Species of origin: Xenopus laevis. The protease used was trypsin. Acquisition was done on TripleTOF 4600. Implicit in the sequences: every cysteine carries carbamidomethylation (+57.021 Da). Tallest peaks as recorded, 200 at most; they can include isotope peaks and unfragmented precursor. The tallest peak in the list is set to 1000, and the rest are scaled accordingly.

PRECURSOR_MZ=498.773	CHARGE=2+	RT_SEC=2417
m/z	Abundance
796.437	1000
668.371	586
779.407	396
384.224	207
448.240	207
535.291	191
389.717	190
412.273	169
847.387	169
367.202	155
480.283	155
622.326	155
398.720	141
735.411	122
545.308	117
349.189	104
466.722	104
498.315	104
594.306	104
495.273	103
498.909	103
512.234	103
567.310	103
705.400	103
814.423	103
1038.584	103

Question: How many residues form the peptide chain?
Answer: 9 residues.

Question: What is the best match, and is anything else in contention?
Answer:
* TVQTSLYGK | 0.99

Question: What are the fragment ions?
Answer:
349.189	y3-H2O
367.202	y3
389.717	y7-H2O++
398.720	y7++
448.240	y8++
480.283	y4
567.310	y5
668.371	y6
779.407	y7-NH3
796.437	y7

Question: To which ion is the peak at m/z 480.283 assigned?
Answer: m/z 480.283 represents y4, namely the last 4 residues (LYGK), charge 1+.

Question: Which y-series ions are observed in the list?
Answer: y3, y4, y5, y6, y7 and y8.